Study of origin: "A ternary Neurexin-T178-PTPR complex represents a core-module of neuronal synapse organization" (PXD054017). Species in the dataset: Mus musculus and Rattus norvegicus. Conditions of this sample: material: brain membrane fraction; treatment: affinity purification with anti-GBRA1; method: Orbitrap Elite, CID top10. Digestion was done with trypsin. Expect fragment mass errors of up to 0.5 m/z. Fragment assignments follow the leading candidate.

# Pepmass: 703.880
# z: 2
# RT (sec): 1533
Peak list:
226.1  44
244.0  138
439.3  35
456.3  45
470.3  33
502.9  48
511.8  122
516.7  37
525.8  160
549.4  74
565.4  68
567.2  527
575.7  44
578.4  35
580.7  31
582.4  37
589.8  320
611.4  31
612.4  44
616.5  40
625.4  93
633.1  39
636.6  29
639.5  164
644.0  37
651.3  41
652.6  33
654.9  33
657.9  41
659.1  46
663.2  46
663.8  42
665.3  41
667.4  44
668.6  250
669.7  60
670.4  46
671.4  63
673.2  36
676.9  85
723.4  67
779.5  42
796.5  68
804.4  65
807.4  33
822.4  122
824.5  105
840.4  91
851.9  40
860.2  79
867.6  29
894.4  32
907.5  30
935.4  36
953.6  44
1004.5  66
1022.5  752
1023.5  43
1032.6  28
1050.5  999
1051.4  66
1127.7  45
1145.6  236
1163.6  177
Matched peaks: 244.0 = y2, 470.3 = y4, 567.2 = y5, 723.4 = y6, 824.5 = y7, 1050.5 = y9, 525.8 = y9++, 589.8 = y10++, 639.5 = y11++, 840.4 = b7, 1163.6 = b10, 226.1 = y2-H2O, 549.4 = y5-H2O, 807.4 = y7-NH3, 935.4 = y8-H2O, 565.4 = b5-H2O, 667.4 = b6-NH3, 822.4 = b7-H2O, 1145.6 = b10-H2O, 1051.4 = y9 isotope
Call: EVKPETK(+27.99)PPEPK
ID confidence: leaning
Could also be: EVKPET(+27.99)KPPEPK (doubtful)
Same sequence; the site is what is uncertain.
Source protein: Gamma-aminobutyric acid receptor subunit alpha-1 (Gabra1, P62812)
Residues: 398-409
Protein's organism: Mus musculus
Neutral mass: 1405.745 Da